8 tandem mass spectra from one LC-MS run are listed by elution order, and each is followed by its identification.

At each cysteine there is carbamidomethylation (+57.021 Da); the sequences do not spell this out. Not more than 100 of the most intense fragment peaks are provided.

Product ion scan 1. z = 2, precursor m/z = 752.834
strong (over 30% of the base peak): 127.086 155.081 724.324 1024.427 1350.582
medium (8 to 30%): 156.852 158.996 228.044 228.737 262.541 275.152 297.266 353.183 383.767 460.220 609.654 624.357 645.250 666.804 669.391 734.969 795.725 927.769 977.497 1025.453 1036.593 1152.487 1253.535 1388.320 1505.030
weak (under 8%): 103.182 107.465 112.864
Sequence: GPPTQGACSSCVQR (prob. 0.90)
Ion assignments: y12+ 1350.582, a2+ 127.086, y9+ 1024.427, b2+ 155.081, y13++ 724.324, y11+ 1253.535, y10+ 1152.487, b4+ 353.183

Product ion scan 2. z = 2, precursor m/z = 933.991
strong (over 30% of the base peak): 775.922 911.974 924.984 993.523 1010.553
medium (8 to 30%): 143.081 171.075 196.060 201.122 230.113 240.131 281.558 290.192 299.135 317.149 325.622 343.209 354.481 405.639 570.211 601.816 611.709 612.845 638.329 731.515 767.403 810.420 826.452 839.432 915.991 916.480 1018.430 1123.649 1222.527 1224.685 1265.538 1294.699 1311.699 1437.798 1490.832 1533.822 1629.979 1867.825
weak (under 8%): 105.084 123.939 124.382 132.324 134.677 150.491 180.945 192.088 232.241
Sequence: GASTPAASTLPTANGARPAR (prob. 0.90)
Ion assignments: y16++ 775.922, parent-H2O++ 924.984, y10-NH3+ 993.523, y10+ 1010.553, y3+ 343.209, y16-NH3+ 1533.822, y13-NH3+ 1294.699, y16-NH3++ 767.403, b4-H2O+ 299.135, y11+ 1123.649, y12+ 1224.685, b4+ 317.149, y13+ 1311.699, internal AA 143.081, b10-H2O+ 839.432, internal AAS 230.113, y17++ 826.452, y12++ 612.845

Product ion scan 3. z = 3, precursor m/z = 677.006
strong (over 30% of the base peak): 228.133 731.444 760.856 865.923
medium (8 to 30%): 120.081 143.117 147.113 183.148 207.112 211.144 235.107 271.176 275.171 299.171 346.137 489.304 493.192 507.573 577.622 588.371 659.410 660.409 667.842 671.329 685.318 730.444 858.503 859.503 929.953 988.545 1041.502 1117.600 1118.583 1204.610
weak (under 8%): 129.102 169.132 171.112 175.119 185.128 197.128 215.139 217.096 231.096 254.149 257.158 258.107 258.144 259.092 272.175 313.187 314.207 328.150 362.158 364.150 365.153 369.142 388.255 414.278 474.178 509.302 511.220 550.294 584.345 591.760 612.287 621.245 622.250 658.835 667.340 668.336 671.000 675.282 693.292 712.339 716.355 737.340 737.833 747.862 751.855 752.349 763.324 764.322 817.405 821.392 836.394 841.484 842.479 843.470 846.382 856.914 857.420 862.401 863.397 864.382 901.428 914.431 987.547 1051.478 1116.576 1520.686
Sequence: GLGAPLPAETAHTQPSPNDR (prob. 0.99)
Ion assignments: y14++ 760.856, y16++ 865.923, b3+ 228.133, a4+ 271.176, y18++ 929.953, b4+ 299.171, y6+ 685.318, a2+ 143.117, parent-NH3+++ 671.329, y15++ 817.405, b2+ 171.112, y14-NH3++ 752.349, parent-H2O+++ 671.000, y16-NH3++ 857.420, y14-H2O++ 751.855, y13++ 712.339, y8+ 914.431, y16-H2O++ 856.914, y14+ 1520.686, b6+ 509.302, y9+ 1051.478, y17++ 901.428, y1+ 175.119, y11++ 612.287

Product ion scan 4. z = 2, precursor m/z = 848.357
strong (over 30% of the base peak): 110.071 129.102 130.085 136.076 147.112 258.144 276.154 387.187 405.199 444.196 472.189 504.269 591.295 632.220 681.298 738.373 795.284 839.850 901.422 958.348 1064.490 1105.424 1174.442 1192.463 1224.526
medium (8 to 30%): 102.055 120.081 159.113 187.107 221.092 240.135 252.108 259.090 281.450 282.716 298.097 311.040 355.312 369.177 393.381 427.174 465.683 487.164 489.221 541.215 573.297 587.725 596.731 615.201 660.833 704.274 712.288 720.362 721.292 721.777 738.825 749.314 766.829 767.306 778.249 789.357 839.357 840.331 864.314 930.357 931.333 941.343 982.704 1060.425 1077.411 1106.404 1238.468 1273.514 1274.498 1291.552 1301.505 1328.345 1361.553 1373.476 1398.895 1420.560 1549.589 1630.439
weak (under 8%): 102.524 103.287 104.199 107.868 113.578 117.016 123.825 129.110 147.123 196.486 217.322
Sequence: YGNHCYYFSVEEK (prob. 0.99)
Ion assignments: y2-H2O+ 258.144, y2+ 276.154, y3-H2O+ 387.187, y1+ 147.112, a4+ 444.196, y1-H2O+ 129.102, y9+ 1224.526, y10++ 681.298, b7+ 958.348, immonium H 110.071, b5+ 632.220, b8+ 1105.424, y6+ 738.373, y3+ 405.199, b9-H2O+ 1174.442, y5+ 591.295, b6+ 795.284, y1-NH3+ 130.085, y8+ 1064.490, y7+ 901.422, b4+ 472.189, parent-NH3++ 839.850, immonium Y 136.076, b9+ 1192.463, y4+ 504.269, immonium F 120.081, b10-H2O+ 1273.514, b11+ 1420.560, b9-H2O++ 587.725, internal CYY 487.164, a7+ 930.357, b5-NH3+ 615.201, internal NH 252.108, b2+ 221.092, immonium E 102.055, internal EE 259.090, y12++ 766.829, b6-NH3+ 778.249, b10-NH3+ 1274.498, b12+ 1549.589, b9++ 596.731, parent-H2O++ 839.357, b7-NH3+ 941.343, internal HC 298.097, internal SV 187.107, internal SV-CO 159.113, y6-H2O+ 720.362, y5-H2O+ 573.297

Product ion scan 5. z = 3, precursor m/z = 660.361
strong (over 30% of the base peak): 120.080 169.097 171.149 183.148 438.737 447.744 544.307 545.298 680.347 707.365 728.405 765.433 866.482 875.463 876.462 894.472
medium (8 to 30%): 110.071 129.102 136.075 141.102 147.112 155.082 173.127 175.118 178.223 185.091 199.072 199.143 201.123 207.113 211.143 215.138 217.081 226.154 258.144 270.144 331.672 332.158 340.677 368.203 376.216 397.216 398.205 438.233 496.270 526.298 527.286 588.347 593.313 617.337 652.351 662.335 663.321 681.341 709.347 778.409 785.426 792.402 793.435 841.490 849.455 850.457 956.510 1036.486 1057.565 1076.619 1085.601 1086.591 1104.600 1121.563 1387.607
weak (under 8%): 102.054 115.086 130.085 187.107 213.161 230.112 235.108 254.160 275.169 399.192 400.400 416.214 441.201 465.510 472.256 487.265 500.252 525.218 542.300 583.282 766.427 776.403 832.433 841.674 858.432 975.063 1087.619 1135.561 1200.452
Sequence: RPGGPQSLTPLPAYPATQK (prob. 0.99)
Ion assignments: y5+ 544.307, b9-H2O+ 876.462, y8+ 875.463, internal PL-CO 183.148, b9+ 894.472, internal PA 169.097, b9++ 447.744, a9+ 866.482, b7+ 680.347, b9-H2O++ 438.737, y6+ 707.365, a8+ 765.433, b8+ 793.435, b7-NH3++ 332.158, y8++ 438.233, a11+ 1076.619, internal PA-CO 141.102, b6+ 593.313, y3+ 376.216, b7-H2O++ 331.672, b7-H2O+ 662.335, y5-H2O+ 526.298, y5-NH3+ 527.286, internal PATQ 398.205, b10++ 496.270, b7++ 340.677, internal SL-CO 173.127, immonium Y 136.075, y1-H2O+ 129.102, y1+ 147.112, internal PL 211.143, b8++ 397.216, internal PAT 270.144, internal LT 215.138, a7+ 652.351, internal SL 201.123, b7-NH3+ 663.321, y7+ 778.409, y10+ 1085.601, b11-H2O+ 1086.591, internal AY-CO 207.113, b4+ 368.203, internal PG 155.082, y2-NH3+ 258.144, b11+ 1104.600, b2+ 254.160, y2+ 275.169, internal AY 235.108, b10-H2O++ 487.265, internal TQ 230.112, b8-NH3+ 776.403, y1-NH3+ 130.085, internal PAYPA 500.252, y8-NH3+ 858.432

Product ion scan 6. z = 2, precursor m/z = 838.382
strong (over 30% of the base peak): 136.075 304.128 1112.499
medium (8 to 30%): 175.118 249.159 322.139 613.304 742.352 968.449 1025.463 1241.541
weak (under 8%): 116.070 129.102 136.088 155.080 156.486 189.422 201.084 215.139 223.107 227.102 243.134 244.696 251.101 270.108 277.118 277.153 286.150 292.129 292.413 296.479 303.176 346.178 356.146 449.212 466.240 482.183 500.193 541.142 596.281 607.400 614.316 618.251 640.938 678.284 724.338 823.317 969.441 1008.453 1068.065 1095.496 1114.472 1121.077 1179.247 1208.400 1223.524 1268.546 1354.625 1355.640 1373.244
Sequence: ASYIESGPEEFYQR (prob. 0.99)
Ion assignments: immonium Y 136.075, b3-H2O+ 304.128, y9+ 1112.499, y10+ 1241.541, y8+ 1025.463, y7+ 968.449, internal YI-CO 249.159, y4+ 613.304, y1+ 175.118, y5+ 742.352, b3+ 322.139, y10-H2O+ 1223.524, y3+ 466.240, internal PE 227.102, internal SY-CO 223.107, internal PEE 356.146, internal SY 251.101, y2-NH3+ 286.150, internal IE 243.134, y11+ 1354.625, internal EF 277.118, internal YI 277.153, internal YQ 292.129, internal IE-CO 215.139, y3-NH3+ 449.212, internal GP 155.080, y2+ 303.176, y5-H2O+ 724.338, y4-NH3+ 596.281

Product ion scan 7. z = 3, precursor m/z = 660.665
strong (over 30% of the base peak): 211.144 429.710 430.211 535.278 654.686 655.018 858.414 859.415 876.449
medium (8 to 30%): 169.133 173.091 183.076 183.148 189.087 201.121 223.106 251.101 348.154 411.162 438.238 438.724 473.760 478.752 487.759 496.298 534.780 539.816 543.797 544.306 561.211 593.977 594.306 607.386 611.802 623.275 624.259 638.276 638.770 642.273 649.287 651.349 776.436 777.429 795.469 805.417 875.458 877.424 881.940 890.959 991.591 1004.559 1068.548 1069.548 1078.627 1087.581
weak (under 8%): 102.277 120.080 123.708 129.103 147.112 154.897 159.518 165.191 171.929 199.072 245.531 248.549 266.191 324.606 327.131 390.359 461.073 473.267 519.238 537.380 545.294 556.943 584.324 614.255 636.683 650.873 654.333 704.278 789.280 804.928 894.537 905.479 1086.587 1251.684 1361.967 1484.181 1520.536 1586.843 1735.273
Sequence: EAGNGCEAISPVTSPLHLK (prob. 0.90)
Ion assignments: y9+ 991.591, y9++ 496.298, y7+ 795.469, y10+ 1078.627, y10++ 539.816, b2-H2O+ 183.076, y5+ 607.386, y17-NH3++ 881.940, a2+ 173.091, b5-H2O+ 411.162, y8+ 894.537, y15++ 804.928, b8+ 789.280, y1+ 147.112, y1-H2O+ 129.103

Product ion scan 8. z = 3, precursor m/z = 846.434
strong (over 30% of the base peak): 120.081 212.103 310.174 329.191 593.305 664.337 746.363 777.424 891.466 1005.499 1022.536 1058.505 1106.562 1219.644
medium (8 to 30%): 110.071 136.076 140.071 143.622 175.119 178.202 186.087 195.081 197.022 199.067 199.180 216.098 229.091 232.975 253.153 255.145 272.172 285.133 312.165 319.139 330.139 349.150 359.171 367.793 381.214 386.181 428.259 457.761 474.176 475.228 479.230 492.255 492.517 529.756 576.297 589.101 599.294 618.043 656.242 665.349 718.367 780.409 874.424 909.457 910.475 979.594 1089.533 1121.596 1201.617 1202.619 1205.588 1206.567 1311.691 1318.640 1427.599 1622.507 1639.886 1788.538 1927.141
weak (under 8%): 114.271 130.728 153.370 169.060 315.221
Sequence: GQYIHFTPNFLLTNNLATYGPR (prob. 0.99)
Ion assignments: immonium F 120.081, y6+ 664.337, y10+ 1106.562, y9+ 1005.499, y11+ 1219.644, b6+ 746.363, y5+ 593.305, y3+ 329.191, b9+ 1058.505, y7+ 777.424, internal PN 212.103, y8+ 891.466, b3+ 349.150, y10-NH3+ 1089.533, immonium H 110.071, b2+ 186.087, internal PNF 359.171, y3-NH3+ 312.165, y4+ 492.255, y1+ 175.119, y4-NH3+ 475.228, b5+ 599.294, y2-NH3+ 255.145, y2+ 272.172, internal HF 285.133, y11-NH3+ 1202.619, immonium Y 136.076, internal TN 216.098, a6+ 718.367, internal TNN 330.139, internal NN 229.091, internal HFT 386.181, b9++ 529.756, b2-NH3+ 169.060

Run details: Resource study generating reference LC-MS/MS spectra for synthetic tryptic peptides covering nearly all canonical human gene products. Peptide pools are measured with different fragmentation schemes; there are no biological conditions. Recorded for this sample: run type: standard. Spectra were acquired by HCD fragmentation. Material: synthetic peptides.